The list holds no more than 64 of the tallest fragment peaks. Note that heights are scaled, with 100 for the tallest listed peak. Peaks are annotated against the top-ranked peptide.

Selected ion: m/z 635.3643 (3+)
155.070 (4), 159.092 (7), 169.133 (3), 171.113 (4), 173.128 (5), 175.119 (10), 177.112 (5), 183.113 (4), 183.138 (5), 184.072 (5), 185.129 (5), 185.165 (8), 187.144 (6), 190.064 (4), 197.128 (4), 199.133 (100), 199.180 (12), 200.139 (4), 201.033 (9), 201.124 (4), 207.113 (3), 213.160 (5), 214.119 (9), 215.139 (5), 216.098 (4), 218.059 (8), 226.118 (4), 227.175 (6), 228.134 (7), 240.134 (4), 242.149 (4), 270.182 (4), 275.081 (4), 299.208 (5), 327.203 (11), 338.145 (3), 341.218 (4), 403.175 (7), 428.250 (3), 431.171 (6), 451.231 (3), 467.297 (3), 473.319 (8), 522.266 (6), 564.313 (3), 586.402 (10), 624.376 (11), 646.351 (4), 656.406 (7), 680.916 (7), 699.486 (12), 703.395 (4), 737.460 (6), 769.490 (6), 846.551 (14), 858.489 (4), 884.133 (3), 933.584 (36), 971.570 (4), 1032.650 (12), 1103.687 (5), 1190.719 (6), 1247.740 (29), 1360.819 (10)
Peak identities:
175.119 → y1
190.064 → a2
214.119 → int(GGV)
216.098 → int(GSA)
218.059 → b2
270.182 → int(GVI)
275.081 → b3
327.203 → int(GGVI)
403.175 → a5
431.171 → b5
467.297 → y7^2+
473.319 → y3
586.402 → y4
624.376 → y11^2+
680.916 → y12^2+
699.486 → y5
737.460 → y13^2+
846.551 → y6
933.584 → y7
1032.650 → y8
1103.687 → y9
1190.719 → y10
1247.740 → y11
1360.819 → y12
Proposed peptides:
* GC(cam)GGVIIGSAVSFLILK(cam)R (0.75)
Measured neutral mass: 1903.071 Da

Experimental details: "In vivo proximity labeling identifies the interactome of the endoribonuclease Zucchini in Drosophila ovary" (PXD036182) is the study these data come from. Sample source (organism): Drosophila melanogaster. Conditions of this sample: material: ovary; genotype: transgenic Zucchini-TurboID; treatment: bait: Zucchini-TurboID; extract: streptavidin-enriched biotinylated peptides. Peptides were generated by digestion with trypsin. Spectra were acquired by HCD fragmentation; the instrument was Orbitrap Eclipse.